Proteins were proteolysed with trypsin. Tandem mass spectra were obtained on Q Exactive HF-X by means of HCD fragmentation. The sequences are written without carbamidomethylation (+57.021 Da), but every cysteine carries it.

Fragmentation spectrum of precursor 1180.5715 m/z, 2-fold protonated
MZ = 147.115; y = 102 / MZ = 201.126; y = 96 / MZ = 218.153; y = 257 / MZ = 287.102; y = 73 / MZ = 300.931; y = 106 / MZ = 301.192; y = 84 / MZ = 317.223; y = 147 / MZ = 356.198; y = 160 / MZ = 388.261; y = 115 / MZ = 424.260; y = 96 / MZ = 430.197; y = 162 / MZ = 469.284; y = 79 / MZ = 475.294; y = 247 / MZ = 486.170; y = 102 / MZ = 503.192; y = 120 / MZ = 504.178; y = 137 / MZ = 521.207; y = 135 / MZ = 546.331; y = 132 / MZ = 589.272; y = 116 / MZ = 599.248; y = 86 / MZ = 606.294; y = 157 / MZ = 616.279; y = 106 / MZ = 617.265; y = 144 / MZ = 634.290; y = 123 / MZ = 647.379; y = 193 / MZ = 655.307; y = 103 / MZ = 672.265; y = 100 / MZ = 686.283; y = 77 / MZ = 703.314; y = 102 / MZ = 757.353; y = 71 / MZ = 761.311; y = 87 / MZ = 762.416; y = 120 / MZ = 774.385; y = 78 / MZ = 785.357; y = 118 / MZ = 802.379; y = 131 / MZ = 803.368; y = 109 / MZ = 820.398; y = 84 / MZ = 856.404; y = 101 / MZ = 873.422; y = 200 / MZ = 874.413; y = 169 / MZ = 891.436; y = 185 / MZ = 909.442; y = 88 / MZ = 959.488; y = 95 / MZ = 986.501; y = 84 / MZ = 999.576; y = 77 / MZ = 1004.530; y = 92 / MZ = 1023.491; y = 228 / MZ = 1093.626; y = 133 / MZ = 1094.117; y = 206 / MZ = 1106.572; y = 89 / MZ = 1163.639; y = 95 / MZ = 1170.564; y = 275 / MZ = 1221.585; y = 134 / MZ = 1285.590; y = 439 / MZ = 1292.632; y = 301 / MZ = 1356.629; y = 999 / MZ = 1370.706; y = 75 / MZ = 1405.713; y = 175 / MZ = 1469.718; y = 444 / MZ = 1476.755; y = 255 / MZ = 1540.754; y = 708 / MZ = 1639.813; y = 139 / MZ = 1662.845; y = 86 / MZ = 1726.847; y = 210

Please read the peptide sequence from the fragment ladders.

The precursor has m/z 1180.5715 and charge 2+, which gives a neutral mass of 2359.128 Da.

y series, C-terminal end first, starting from the mass of water plus a proton (19.018):
y1 147.115: +128.097 = K
y2 218.153: +71.038 = A
y3 317.223: +99.070 = V
y4 388.261: +71.038 = A
y5 475.294: +87.033 = S
y6 546.331: +71.037 = A
y7 647.379: +101.048 = T
y8 762.416: +115.037 = D
y9 909.442: +147.026 = M(+15.99)
y10 1023.491: +114.049 = N
y11 1170.564: +147.073 = F
y12 1285.590: +115.026 = D
y13 1356.629: +71.039 = A
y14 1469.718: +113.089 = L/I
y15 1540.754: +71.036 = A
y16 1639.813: +99.059 = V
y17 1726.847: +87.034 = S
MH+ exceeds the last y ion by 633.29, corresponding to an open gap

b series from the N-terminal end, starting value H+ (1.007):
b2 201.126: +200.119 = perhaps L/I + S, or T + V (order unknown)
b4 430.197: +229.071 = perhaps D + N (order unknown)
b6 634.290: +204.093 = perhaps F + G (order unknown)
b8 820.398: +186.108 = perhaps S + V (order unknown)
b9 891.436: +71.038 = A
b10 1004.530: +113.094 = L/I

That gives [200.119][229.071][204.093]SVALADFNM(+15.99)DTASAVAK; these steps do not settle the rest. Any L could be I.

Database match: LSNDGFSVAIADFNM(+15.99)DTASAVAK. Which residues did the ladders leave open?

200.119 Da is LS, whose residues add up to 200.116.
229.071 Da is ND, whose residues add up to 229.070.
204.093 Da is GF, whose residues add up to 204.090.
Peptide mass: 2359.100 Da (calculated).

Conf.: 0.99
Explained peaks:
147.115 → y1
201.126 → b2
218.153 → y2
287.102 → int NDG
317.223 → y3
388.261 → y4
430.197 → b4
475.294 → y5
546.331 → y6
606.294 → a6
616.279 → b6-H2O
617.265 → b6-NH3
634.290 → b6
647.379 → y7
703.314 → b7-H2O
762.416 → y8
802.379 → b8-H2O
803.368 → b8-NH3
820.398 → b8
873.422 → b9-H2O
874.413 → b9-NH3
891.436 → b9
909.442 → y9
959.488 → y10-CH4SO
986.501 → b10-H2O
1004.530 → b10
1023.491 → y10
1170.564 → y11
1221.585 → y12-CH4SO
1285.590 → y12
1292.632 → y13-CH4SO
1356.629 → y13
1405.713 → y14-CH4SO
1469.718 → y14
1476.755 → y15-CH4SO
1540.754 → y15
1639.813 → y16
1662.845 → y17-CH4SO
1726.847 → y17